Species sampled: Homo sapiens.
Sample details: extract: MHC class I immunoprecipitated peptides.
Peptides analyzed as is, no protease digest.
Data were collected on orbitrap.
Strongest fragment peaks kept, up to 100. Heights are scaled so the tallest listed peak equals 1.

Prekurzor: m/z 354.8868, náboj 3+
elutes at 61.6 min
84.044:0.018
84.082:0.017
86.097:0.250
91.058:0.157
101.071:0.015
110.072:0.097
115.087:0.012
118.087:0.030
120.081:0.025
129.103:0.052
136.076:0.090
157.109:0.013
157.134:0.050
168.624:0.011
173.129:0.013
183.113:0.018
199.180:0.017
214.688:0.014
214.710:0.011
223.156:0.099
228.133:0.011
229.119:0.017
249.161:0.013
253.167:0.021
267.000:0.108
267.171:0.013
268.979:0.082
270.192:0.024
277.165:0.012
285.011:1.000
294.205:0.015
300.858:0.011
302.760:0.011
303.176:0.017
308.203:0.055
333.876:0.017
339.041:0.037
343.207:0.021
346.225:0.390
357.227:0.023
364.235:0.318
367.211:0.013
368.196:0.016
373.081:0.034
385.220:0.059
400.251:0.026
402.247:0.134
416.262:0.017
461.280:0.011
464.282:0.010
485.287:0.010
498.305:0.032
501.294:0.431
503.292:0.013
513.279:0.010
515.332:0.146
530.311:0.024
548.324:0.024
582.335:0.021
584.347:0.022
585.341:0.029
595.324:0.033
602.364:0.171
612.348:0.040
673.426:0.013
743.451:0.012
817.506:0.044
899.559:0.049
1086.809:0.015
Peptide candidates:
1. HLLPSLRQV, probability 0.75
2. HLIPSLRQV, probability 0.20
I/L variants: identical fragment masses.
Precursor neutral mass: 1061.639 Da
Peak annotations (best match):
m/z 84.044: immonium Q-NH3
m/z 86.097: immonium L/I
m/z 101.071: immonium Q
m/z 110.072: immonium H
m/z 118.087: y1
m/z 223.156: a2
m/z 228.133: y2-H2O
m/z 229.119: y2-NH3
m/z 270.192: internal LR
m/z 346.225: b3-H2O
m/z 357.227: internal SLR
m/z 364.235: b3
m/z 385.220: y3-NH3
m/z 400.251: b7-H2O++
m/z 402.247: y3
m/z 464.282: b8-H2O++
m/z 485.287: internal SLRQ
m/z 498.305: y4-NH3
m/z 515.332: y4
m/z 530.311: b5-H2O
m/z 548.324: b5
m/z 582.335: internal PSLRQ
m/z 584.347: y5-H2O
m/z 585.341: y5-NH3
m/z 602.364: y5
m/z 817.506: b7